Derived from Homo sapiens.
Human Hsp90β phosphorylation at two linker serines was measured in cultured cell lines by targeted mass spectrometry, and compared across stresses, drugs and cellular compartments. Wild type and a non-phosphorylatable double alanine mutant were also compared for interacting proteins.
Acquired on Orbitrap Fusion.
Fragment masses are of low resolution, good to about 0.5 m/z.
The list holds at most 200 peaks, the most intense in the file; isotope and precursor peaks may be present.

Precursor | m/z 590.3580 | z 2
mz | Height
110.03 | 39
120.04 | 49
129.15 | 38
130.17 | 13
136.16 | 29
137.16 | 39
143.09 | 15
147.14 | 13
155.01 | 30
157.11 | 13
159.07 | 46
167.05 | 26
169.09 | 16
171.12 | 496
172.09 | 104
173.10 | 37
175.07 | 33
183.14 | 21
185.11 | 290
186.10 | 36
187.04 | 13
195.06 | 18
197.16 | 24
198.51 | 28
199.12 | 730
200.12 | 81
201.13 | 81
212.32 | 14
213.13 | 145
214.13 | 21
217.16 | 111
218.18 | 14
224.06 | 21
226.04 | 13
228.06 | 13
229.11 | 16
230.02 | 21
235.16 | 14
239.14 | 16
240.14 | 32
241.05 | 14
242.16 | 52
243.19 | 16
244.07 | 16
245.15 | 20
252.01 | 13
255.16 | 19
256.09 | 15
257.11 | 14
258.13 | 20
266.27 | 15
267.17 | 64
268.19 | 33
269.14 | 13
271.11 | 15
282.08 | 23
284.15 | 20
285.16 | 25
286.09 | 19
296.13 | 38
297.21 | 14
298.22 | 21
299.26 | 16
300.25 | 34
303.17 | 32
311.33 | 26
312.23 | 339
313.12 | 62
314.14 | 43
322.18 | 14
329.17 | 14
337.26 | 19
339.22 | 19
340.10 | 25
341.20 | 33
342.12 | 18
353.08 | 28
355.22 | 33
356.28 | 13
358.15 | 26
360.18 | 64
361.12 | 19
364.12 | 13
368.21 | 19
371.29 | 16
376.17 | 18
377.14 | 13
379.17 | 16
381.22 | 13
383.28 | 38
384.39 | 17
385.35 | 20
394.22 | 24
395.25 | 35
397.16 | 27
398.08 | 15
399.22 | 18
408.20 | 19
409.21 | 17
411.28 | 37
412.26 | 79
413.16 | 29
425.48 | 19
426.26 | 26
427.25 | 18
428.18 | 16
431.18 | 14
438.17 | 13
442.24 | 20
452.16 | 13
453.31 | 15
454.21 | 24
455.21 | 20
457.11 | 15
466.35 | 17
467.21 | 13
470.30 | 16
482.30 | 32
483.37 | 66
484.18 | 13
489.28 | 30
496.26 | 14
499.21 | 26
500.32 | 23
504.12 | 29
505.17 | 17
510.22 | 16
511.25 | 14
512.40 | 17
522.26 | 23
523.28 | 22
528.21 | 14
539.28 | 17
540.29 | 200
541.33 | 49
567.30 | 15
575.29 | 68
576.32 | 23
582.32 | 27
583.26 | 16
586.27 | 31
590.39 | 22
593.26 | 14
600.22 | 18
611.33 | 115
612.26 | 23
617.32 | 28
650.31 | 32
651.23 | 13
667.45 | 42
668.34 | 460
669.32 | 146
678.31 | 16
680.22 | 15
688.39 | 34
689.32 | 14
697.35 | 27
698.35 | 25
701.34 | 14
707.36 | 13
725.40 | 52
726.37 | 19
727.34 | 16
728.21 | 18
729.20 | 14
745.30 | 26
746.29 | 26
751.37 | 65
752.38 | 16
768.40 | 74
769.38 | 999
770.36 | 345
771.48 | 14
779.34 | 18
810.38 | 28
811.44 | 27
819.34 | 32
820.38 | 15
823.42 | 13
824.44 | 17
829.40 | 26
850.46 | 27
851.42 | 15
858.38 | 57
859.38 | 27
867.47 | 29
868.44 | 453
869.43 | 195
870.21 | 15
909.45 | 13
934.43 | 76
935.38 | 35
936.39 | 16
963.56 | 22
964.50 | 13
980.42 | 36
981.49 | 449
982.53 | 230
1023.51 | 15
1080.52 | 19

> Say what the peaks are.
y1-H2O at 167.05 | a2 at 171.12 | y1 at 185.11 | b2 at 199.12 | y2 at 242.16 | b3 at 312.23 | y3 at 355.22 | a4 at 383.28 | y4-NH3 at 395.25 | b4 at 411.28 | y4 at 412.26 | y4 iso1 at 413.16 | y5 at 483.37 | y5 iso1 at 484.18 | y6 at 540.29 | y7 at 611.33 | y7 iso1 at 612.26 | y8 at 668.34 | y8 iso1 at 669.32 | b8 at 697.35 | b9 at 768.40 | y9 at 769.38 | y9 iso1 at 770.36 | y10-H2O at 850.46 | y10-H2O iso1 at 851.42 | y10 at 868.44 | y10 iso1 at 869.43 | y11-H2O at 963.56 | y11-H2O iso1 at 964.50 | y11 at 981.49 | y11 iso1 at 982.53

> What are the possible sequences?
#1 VVLVTGAGAGLGR[+10.0083]: almost certain

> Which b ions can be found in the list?
b2, b3, b4, b8 and b9.